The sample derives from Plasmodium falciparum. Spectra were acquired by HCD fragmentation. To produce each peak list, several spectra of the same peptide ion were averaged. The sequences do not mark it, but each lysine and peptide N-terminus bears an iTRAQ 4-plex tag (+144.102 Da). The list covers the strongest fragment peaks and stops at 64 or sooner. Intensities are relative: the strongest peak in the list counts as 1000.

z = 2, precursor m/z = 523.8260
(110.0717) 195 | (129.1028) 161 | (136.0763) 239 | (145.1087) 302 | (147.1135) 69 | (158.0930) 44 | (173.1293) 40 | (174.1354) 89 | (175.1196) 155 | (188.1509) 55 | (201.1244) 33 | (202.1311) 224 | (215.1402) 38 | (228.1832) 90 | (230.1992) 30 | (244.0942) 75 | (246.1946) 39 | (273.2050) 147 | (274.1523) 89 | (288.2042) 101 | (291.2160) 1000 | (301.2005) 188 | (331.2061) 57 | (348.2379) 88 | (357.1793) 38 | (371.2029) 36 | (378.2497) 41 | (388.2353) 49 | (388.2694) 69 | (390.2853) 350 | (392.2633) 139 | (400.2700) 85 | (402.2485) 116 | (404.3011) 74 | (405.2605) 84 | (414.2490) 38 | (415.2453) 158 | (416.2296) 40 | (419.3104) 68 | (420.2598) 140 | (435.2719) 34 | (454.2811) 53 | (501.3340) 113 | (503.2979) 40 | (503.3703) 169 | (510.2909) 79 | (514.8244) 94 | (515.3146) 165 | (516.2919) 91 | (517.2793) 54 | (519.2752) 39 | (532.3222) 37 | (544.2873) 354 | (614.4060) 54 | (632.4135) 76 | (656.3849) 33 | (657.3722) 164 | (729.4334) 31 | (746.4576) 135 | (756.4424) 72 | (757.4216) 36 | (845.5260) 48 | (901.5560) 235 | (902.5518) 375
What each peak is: 291.22 is y1 +K, 390.29 is y2 +V, 503.37 is y3 +I, 632.41 is y4 +E, 746.46 is y5 +N, 845.53 is y6 +V, 202.13 is b1 +G, 301.20 is b2 +V, 415.25 is b3 +N, 544.29 is b4 +E, 657.37 is b5 +I, 756.44 is b6 +V, 614.41 is y4-18, 729.43 is y5-17, 174.14 is a1, 273.21 is a2, 516.29 is a4, 514.82 is p-18^2, 515.31 is p-17^2, 244.09 is int(NE), 357.18 is int(NEI), 145.11 is cleaved tag
Best match: GVNEIVK
Chance of being right: 99%
Also possible: none found
Formula: C41[13C]6H83N11[15N]2O13 | Explained intensity: 53%